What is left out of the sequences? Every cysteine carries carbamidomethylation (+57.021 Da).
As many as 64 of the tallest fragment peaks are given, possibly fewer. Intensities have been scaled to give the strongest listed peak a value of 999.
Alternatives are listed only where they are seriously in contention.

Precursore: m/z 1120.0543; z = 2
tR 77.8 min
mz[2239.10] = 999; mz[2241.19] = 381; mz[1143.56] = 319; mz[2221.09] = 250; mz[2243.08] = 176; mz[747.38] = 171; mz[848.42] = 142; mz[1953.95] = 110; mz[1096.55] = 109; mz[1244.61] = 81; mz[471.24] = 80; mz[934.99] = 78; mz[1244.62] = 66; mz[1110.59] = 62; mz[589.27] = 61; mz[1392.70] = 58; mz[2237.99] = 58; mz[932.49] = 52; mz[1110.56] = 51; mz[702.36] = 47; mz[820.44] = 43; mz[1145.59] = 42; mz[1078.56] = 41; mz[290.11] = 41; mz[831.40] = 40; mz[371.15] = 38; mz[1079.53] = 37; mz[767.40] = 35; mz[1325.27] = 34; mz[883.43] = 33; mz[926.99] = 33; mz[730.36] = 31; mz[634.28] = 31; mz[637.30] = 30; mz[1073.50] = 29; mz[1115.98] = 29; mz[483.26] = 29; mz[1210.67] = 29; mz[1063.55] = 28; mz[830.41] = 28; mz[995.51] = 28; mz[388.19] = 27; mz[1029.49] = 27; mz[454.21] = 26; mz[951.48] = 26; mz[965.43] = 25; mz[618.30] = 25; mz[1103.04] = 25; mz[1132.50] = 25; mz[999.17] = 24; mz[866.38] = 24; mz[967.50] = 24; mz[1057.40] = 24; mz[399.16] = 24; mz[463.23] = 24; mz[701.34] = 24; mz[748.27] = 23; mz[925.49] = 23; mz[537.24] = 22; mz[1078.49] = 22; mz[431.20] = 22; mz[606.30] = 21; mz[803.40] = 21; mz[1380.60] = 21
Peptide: NGIWYLTFTPDADASANGVVK, probability 90%
Modified residues: none; Molecular formula: C102H151N25O32; Calculated monoisotopic mass: 2238.0957 Da; Protein match: beta-N-acetylhexosaminidase (SAMN05444388_102368, A0A1M5J3F4); Organism: Flavobacterium johnsoniae; Measured neutral mass: 2238.094 Da; Residues whose order the peaks leave open: N1-W4, P10-K21
Assigned peaks: 1143.56 = y12+, 1244.61 = y13+, 803.40 = y16++, 471.24 = b4+, 747.38 = b6+, 848.42 = b7+, 995.51 = b8+, 1096.55 = b9+, 1029.49 = y11-NH3+, 454.21 = b4-NH3+, 730.36 = b6-NH3+, 830.41 = b7-H2O+, 831.40 = b7-NH3+, 1079.53 = b9-NH3+, 967.50 = a8+, 2239.10 = precursor+

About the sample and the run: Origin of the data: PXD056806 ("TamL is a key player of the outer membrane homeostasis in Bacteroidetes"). Sampled organism(s): Flavobacterium johnsoniae. Protein digestion was performed with trypsin. Instrument = timsTOF Pro.